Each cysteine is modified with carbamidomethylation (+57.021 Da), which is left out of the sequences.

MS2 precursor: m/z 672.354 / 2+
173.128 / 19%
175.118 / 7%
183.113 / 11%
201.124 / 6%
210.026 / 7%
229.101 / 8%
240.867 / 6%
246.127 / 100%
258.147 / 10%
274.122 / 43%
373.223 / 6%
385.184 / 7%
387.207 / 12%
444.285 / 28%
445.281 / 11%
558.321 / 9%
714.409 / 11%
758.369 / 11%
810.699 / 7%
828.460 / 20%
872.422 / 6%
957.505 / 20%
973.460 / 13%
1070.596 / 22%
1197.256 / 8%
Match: CLLENGVNPSIK
Estimated probability: 99%
Modifications: only the fixed ones | Formula: C57H98N16O19S | Calculated mass: 1342.6915 Da | Share of listed intensity explained: 76% | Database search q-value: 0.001 | Observed mass: 1342.693 Da
Labelled peaks:
a2+ 246.127
b2+ 274.122
y4+ 444.285
y10+ 1070.596
y9+ 957.505
y8+ 828.460
int(SI-CO) 173.128
b3+ 387.207
int(SI-H2O) 183.113
y7+ 714.409
y5+ 558.321
int(NGVN) 385.184
int(SI) 201.124

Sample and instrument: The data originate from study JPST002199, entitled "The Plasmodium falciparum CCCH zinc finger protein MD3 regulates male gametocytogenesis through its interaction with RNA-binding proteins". Sample conditions: organism: Plasmodium falciparum. Protein cleavage by trypsin. Fragmentation used: HCD.